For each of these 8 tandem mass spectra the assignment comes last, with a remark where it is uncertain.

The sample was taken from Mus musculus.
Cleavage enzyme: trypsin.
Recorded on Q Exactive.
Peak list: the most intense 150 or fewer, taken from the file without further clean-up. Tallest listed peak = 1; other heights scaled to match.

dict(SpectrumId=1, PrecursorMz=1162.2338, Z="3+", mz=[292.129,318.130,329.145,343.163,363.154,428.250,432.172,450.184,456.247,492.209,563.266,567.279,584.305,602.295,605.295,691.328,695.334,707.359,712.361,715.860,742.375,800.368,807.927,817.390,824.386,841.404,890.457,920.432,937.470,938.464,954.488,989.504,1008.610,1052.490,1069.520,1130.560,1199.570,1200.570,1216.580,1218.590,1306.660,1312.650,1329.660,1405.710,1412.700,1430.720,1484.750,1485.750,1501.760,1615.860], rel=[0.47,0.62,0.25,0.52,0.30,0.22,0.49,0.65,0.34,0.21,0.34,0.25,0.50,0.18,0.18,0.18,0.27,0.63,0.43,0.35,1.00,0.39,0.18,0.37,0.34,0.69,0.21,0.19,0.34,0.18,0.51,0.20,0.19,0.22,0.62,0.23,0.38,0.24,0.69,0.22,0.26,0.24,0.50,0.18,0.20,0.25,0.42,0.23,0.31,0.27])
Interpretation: LDNLQQEIDFLTALYQAELSQMQTQISETN (prob. 99%)
Matched intensity: 70%
What each peak is: 363.154 (y3 +ETN), 450.184 (y4 +S), 563.266 (y5 +I), 691.328 (y6 +Q), 920.432 (y8 +QT), 343.163 (b3 +LDN), 456.247 (b4 +L), 584.305 (b5 +Q), 712.361 (b6 +Q), 841.404 (b7 +E), 954.488 (b8 +I), 1069.520 (b9 +D), 1216.580 (b10 +F), 1329.660 (b11 +L), 1430.720 (b12 +T), 1501.760 (b13 +A), 432.172 (y4-H2O), 567.279 (b5-NH3), 695.334 (b6-NH3), 824.386 (b7-NH3), 937.470 (b8-NH3), 1052.490 (b9-NH3), 1199.570 (b10-NH3), 1312.650 (b11-NH3), 1412.700 (b12-H2O), 1484.750 (b13-NH3), 428.250 (a4), 292.129 (int(YQ)), 318.130 (int(SET)), 329.145 (int(QAE)), 492.209 (int(YQAE)), 1200.570 (b10-NH3 isotope), 1485.750 (b13-NH3 isotope)

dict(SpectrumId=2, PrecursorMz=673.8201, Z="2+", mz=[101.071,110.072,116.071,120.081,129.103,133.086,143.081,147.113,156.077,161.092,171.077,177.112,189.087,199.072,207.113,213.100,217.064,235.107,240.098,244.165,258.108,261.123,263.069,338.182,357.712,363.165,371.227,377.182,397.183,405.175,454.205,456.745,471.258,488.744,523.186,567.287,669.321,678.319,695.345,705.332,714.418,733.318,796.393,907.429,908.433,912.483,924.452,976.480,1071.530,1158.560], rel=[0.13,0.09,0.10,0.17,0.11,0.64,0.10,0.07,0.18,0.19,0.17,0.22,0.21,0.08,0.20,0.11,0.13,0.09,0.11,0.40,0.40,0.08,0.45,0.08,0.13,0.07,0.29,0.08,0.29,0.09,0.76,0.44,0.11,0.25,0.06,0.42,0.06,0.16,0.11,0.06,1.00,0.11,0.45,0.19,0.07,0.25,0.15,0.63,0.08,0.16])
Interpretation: STSFQTQLGPSGH (prob. 99%)
Matched intensity: 47%
What each peak is: 156.077 (y1 +H), 213.100 (y2 +G), 397.183 (y4 +PS), 454.205 (y5 +G), 567.287 (y6 +L), 695.345 (y7 +Q), 796.393 (y8 +T), 924.452 (y9 +Q), 1071.530 (y10 +F), 1158.560 (y11 +S), 189.087 (b2 +ST), 678.319 (y7-NH3), 907.429 (y9-NH3), 171.077 (b2-H2O), 258.108 (b3-H2O), 405.175 (b4-H2O), 161.092 (a2), 207.113 (int(SF-CO)), 235.107 (int(SF)), 363.165 (int(SFQ)), 377.182 (int(FQT)), 471.258 (int(QTQL)), 101.071 (Imm-Q), 110.072 (Imm-H), 120.081 (Imm-F), 908.433 (y9-NH3 isotope)

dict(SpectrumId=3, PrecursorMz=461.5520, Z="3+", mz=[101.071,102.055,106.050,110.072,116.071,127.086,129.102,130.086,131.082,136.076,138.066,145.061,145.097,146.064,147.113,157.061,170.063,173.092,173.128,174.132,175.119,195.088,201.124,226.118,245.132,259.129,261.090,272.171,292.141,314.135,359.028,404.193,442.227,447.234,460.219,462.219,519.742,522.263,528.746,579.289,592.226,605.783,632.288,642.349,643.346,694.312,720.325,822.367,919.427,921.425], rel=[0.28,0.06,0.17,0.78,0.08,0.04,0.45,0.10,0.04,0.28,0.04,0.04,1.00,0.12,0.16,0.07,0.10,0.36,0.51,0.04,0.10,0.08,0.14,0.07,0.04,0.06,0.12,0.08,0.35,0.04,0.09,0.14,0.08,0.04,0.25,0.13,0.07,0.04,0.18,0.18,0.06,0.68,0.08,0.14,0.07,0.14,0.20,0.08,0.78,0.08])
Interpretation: TAPGHPQDGSYPR (prob. 99%)
Matched intensity: 61%
What each peak is: 175.119 (y1 +R), 272.171 (y2 +P), 522.263 (y4 +SY), 579.289 (y5 +G), 694.312 (y6 +D), 822.367 (y7 +Q), 919.427 (y8 +P), 528.746 (y9++ +H), 605.783 (y11++ +PG), 404.193 (y11+++), 173.092 (b2 +TA), 519.742 (y9-H2O++), 145.097 (a2), 145.061 (int(GS)), 195.088 (int(GH)), 226.118 (int(PQ)), 292.141 (int(PGH)), 101.071 (Imm-Q), 110.072 (Imm-H), 136.076 (Imm-Y)

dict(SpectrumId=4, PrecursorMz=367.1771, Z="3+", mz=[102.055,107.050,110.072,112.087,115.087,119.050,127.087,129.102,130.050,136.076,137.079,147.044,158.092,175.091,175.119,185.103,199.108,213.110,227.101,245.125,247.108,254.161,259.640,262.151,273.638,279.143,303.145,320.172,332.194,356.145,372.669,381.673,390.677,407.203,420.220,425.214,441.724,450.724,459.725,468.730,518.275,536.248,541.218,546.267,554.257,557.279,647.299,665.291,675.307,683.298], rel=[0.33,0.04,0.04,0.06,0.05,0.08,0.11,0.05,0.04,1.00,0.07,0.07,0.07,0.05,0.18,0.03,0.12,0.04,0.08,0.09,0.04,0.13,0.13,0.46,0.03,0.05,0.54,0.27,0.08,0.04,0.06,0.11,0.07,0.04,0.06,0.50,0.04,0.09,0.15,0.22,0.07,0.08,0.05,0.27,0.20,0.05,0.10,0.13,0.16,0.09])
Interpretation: YRPEEYSR (prob. 99%)
Matched intensity: 81%
What each peak is: 175.119 (y1 +R), 262.151 (y2 +S), 425.214 (y3 +Y), 213.110 (y3++), 554.257 (y4 +E), 683.298 (y5 +E), 390.677 (y6++ +P), 468.730 (y7++ +R), 320.172 (b2 +YR), 546.267 (b4 +PE), 273.638 (b4++), 675.307 (b5 +E), 158.092 (y1-NH3), 245.125 (y2-NH3), 407.203 (y3-H2O), 536.248 (y4-H2O), 665.291 (y5-H2O), 381.673 (y6-H2O++), 459.725 (y7-H2O++), 303.145 (b2-NH3), 518.275 (a4), 199.108 (int(PE-CO)), 227.101 (int(PE)), 254.161 (int(RP)), 356.145 (int(PEE)), 102.055 (Imm-E), 112.087 (Imm-R-NH3), 136.076 (Imm-Y), 137.079 (Imm-Y isotope)

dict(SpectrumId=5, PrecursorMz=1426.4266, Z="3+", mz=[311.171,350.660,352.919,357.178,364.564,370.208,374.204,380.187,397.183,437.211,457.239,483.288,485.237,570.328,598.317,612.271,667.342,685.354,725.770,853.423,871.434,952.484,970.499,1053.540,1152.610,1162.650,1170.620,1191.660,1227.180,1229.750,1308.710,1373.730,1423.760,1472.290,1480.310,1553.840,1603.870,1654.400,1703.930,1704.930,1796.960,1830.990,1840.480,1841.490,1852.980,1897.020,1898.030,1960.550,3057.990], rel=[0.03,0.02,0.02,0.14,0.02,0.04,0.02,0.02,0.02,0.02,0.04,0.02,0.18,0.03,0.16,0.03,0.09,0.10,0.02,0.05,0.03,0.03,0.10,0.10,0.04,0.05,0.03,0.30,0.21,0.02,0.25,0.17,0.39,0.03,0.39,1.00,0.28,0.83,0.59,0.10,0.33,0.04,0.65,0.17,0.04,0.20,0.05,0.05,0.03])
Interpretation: DLGAQISWVTVFLTEYAGPLFIYLLFYFRVPFIYGR as its M+2 isotope (prob. 60%)
What each peak is: 1162.650 (y18++), 357.178 (b4), 485.237 (b5 +Q), 598.317 (b6 +I), 685.354 (b7 +S), 871.434 (b8 +W), 970.499 (b9 +V), 1170.620 (b11 +TV), 1830.990 (y30-NH3++), 667.342 (b7-H2O), 853.423 (b8-H2O), 952.484 (b9-H2O), 1053.540 (b10-H2O), 1152.610 (b11-H2O), 457.239 (a5), 570.328 (a6), 370.208 (int(LGAQ))

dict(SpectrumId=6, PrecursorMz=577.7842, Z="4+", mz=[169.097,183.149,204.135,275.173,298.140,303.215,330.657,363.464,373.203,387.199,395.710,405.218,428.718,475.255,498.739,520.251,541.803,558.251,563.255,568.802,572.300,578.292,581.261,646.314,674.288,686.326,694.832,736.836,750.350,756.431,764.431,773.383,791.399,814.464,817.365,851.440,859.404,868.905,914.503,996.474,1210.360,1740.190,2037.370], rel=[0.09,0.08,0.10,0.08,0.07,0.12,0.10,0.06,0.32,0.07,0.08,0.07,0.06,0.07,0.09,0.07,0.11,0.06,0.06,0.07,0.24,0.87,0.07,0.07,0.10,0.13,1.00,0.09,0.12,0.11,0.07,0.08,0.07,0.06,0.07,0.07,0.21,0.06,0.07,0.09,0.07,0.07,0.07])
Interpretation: EGKHEPLQPSAHHSAEPAEAGK as its M+1 isotope (prob. 90%)
Matched intensity: 49%
What each peak is: 204.135 (y2 +GK), 275.173 (y3 +A), 475.255 (y5 +AE), 572.300 (y6 +P), 859.404 (y9 +SAE), 996.474 (y10 +H), 498.739 (y10++), 646.314 (y13++ +SAH), 694.832 (y14++ +P), 581.261 (b5), 791.399 (b7 +PL), 686.326 (y14-NH3++), 750.350 (y15-NH3++), 298.140 (b3-NH3), 563.255 (b5-H2O), 330.657 (b6-H2O++), 773.383 (b7-H2O), 387.199 (b7-H2O++), 169.097 (int(PA))

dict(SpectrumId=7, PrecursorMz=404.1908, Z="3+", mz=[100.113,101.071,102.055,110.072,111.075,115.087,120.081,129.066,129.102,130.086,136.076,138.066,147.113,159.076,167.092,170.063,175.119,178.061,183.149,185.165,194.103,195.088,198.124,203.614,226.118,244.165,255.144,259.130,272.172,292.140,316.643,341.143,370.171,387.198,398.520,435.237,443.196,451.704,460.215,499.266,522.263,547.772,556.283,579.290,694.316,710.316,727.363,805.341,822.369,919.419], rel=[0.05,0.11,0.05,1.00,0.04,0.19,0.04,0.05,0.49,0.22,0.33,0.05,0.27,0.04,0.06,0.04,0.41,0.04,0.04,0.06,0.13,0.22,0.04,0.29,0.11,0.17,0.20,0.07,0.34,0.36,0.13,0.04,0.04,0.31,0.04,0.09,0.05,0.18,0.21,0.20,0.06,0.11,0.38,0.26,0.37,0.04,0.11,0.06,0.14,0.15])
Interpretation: PGHPQDGSYPR (prob. 99%)
Matched intensity: 59%
What each peak is: 175.119 (y1 +R), 272.172 (y2 +P), 435.237 (y3 +Y), 522.263 (y4 +S), 579.290 (y5 +G), 694.316 (y6 +D), 822.369 (y7 +Q), 919.419 (y8 +P), 460.215 (y8++), 292.140 (b3 +PGH), 259.130 (b5++ +PQ), 316.643 (b6++ +D), 255.144 (y2-NH3), 805.341 (y7-NH3), 451.704 (y8-NH3++), 398.520 (precursor-NH3+++), 167.092 (int(GH-CO)), 195.088 (int(GH)), 198.124 (int(PQ-CO)), 226.118 (int(PQ)), 341.143 (int(PQD)), 101.071 (Imm-Q), 110.072 (Imm-H), 136.076 (Imm-Y), 111.075 (Imm-H isotope)

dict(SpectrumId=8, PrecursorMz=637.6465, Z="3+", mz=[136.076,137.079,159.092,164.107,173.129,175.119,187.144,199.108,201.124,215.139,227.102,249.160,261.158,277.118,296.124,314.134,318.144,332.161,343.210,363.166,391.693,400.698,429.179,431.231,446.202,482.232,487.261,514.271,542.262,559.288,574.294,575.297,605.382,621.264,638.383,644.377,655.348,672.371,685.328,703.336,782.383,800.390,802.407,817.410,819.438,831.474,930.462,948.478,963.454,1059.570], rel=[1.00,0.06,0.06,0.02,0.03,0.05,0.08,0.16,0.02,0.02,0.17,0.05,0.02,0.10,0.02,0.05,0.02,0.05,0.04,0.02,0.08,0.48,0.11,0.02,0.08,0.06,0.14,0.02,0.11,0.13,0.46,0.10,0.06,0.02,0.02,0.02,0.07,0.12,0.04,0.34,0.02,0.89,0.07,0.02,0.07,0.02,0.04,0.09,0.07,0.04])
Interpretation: QVW(diox)LLFEYPESSGPAR (prob. 85%)
Matched intensity: 92%
What each peak is: 175.119 (y1 +R), 343.210 (y3 +PA), 487.261 (y5 +SG), 574.294 (y6 +S), 703.336 (y7 +E), 800.390 (y8 +P), 400.698 (y8++), 963.454 (y9 +Y), 482.232 (y9++), 446.202 (b3 +QVW(diox)), 559.288 (b4 +L), 672.371 (b5 +L), 819.438 (b6 +F), 948.478 (b7 +E), 685.328 (y7-H2O), 782.383 (y8-H2O), 391.693 (y8-H2O++), 429.179 (b3-NH3), 542.262 (b4-NH3), 655.348 (b5-NH3), 802.407 (b6-NH3), 930.462 (b7-H2O), 644.377 (a5), 199.108 (int(PE-CO)), 227.102 (int(PE)), 261.158 (int(LF)), 277.118 (int(FE)), 296.124 (int(PES-H2O)), 314.134 (int(PES)), 318.144 (int(VW(diox))), 332.161 (int(W(diox)L)), 431.231 (int(VW(diox)L)), 136.076 (Imm-Y), 159.092 (Imm-W), 137.079 (Imm-Y isotope), 575.297 (y6 isotope)